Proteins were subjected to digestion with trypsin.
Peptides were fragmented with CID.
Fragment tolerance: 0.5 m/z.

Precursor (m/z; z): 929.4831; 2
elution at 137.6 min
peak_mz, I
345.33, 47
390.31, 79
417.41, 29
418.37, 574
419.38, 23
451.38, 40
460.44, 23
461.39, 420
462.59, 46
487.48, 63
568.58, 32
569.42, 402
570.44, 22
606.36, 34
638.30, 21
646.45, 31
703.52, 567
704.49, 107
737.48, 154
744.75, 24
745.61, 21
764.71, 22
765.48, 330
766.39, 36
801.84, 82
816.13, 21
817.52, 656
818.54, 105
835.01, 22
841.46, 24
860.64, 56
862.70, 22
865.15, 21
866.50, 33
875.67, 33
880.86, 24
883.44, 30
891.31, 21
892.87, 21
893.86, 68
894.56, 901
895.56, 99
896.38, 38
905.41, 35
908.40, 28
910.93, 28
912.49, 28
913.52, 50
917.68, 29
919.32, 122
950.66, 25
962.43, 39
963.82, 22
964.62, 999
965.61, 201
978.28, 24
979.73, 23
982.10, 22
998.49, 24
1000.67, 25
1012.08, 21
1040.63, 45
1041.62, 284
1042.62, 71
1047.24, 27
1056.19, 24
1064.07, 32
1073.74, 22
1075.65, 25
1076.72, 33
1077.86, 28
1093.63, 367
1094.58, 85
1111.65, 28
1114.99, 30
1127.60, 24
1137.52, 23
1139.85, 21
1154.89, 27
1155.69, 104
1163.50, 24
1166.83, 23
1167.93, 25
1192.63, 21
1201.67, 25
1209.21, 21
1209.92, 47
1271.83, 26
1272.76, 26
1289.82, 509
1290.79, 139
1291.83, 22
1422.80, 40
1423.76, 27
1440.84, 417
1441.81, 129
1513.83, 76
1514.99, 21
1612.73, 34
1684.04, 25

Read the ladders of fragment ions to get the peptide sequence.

The neutral mass calculated from the precursor m/z 929.4831 and charge 2+ is 1856.952 Da.

y ions in order from the C-terminus, measured from water plus a proton (19.018):
y? 345.33: +326.31 = possibly Y + Y
y? 606.36: +261.03 = a gap that may be C(+57.02) + T, or F + N, or M(+15.99) + N (this step gives no order)
y? 703.52: +97.16 = P
y? 817.52: +114.00 = N
y? 964.62: +147.10 = F
y? 1093.63: +129.01 = E
y? 1192.63: +99.00 = V
y? 1289.82: +97.19 = P
y? 1440.84: +151.02 = an unread stretch
Interval from the last y ion to the full peptide (MH+): 417.12 = L/I with the terminal +304.21

b ions read from the N-terminal end; the starting point is a proton (1.007):
b1 418.37: +417.36 = L/I with the terminal +304.21
b? 569.42: +151.05 = an unread stretch
b? 765.48: +196.06 = a gap that may be P + V (this step gives no order)
b? 894.56: +129.08 = E
b? 1041.62: +147.06 = F
b? 1155.69: +114.07 = N
b? 1513.83: +358.14 = an unread stretch
b? 1684.04: +170.21 = a gap that may be A + V, or G + L/I (this step gives no order)
From the final b ion to the full peptide (MH+, water subtracted): 155.91 = R

Putting the steps together: (+304.21)-L(151.05 Da)PVEFNP(261.03 Da)(170.21 Da)R. This is not a full sequence. Each L may be isoleucine.

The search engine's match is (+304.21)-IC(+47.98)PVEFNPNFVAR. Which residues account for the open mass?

The gap of 151.05 is C(+47.98), calculated 150.994.
The gap of 261.03 is NF, calculated 261.111.
The gap of 170.21 is VA, calculated 170.106.
Total: 1856.942 Da calculated, 1856.952 Da from the precursor.

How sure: good, 90%
Identified fragments:
- y3, 345.33
- a1, 390.31
- b1, 418.37
- b1 isotope, 419.38
- b2, 569.42
- b2 isotope, 570.44
- y5, 606.36
- y6, 703.52
- y6 isotope, 704.49
- a4, 737.48
- b4, 765.48
- b4 isotope, 766.39
- y7, 817.52
- y7 isotope, 818.54
- a5, 866.50
- b5, 894.56
- b5 isotope, 895.56
- y8, 964.62
- y8 isotope, 965.61
- b6, 1041.62
- b6 isotope, 1042.62
- y9-H2O, 1075.65
- y9, 1093.63
- y9 isotope, 1094.58
- b7, 1155.69
- y10, 1192.63
- y11-H2O, 1271.83
- y11-NH3, 1272.76
- y11, 1289.82
- y11 isotope, 1290.79
- y12-H2O, 1422.80
- y12, 1440.84
- y12 isotope, 1441.81
- b10, 1513.83
- b10 isotope, 1514.99
- b12, 1684.04